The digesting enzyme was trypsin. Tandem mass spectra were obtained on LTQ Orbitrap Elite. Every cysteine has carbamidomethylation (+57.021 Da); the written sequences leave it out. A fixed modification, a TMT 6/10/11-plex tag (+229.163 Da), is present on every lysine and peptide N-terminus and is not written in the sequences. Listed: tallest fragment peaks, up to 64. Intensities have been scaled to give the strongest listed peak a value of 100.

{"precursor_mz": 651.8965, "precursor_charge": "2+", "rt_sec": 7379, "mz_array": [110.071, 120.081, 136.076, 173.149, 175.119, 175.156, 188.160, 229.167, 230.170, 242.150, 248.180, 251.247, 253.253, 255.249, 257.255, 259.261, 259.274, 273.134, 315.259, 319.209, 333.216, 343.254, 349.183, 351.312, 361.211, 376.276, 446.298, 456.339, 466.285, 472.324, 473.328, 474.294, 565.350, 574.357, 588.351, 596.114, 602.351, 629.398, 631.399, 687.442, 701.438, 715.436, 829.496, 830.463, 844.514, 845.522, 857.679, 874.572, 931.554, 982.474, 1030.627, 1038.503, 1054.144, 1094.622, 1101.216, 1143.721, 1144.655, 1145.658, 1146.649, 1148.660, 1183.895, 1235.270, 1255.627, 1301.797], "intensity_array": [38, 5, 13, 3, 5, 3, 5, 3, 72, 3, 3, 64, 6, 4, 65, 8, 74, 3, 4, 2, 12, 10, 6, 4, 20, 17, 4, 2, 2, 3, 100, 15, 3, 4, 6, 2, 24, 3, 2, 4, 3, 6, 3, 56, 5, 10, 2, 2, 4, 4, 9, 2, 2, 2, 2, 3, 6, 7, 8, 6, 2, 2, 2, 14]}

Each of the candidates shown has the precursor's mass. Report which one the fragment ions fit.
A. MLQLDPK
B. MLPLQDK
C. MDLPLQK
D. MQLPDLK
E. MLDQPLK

A - MLQLDPK. Count of matched b and y ions: 10 for A, 4 for B, 2 for C, 4 for D and 4 for E.

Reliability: confident
Peak identities: y(2) at 473.33; tag ion at 230.17; b(5) at 830.46; b(3) at 602.35; b(1) at 361.21; y(1) at 376.28; b(2) at 474.29; a(1) at 333.22; b(4) at 715.44; y(3) at 588.35; a(4) at 687.44; a(2) at 446.30; a(3) at 574.36; y(4) at 701.44; y(5) at 829.50